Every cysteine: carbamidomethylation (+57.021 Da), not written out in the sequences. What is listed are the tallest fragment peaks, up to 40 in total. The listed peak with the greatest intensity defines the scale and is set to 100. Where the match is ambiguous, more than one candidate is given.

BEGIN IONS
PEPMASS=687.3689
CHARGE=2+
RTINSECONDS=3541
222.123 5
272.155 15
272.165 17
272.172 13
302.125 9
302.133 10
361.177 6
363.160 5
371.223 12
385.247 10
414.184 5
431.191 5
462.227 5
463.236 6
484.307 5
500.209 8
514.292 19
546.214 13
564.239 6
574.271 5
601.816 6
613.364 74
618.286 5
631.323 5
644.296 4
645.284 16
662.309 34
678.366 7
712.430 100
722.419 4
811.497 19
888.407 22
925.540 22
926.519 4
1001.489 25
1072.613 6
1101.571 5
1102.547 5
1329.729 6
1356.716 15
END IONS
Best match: AETFNVVVEIPR
Confidence in the match: 99%
Modifications: none; Formula: C62H100N16O19; Calculated mass: 1372.7351 Da; Mass error: -8.6 ppm; Precursor neutral mass: 1372.723 Da; Order taken from the database: A1-T3, E9-I10, P11-R12
Ions assigned: 272.172: y2, 514.292: y4, 613.364: y5, 712.430: y6, 811.497: y7, 925.540: y8, 1072.613: y9, 302.133: b3, 662.309: b6, 431.191: b4-H2O, 546.214: b5-NH3, 644.296: b6-H2O, 645.284: b6-NH3, 678.366: precursor-H2O^2

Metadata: Enzyme: trypsin.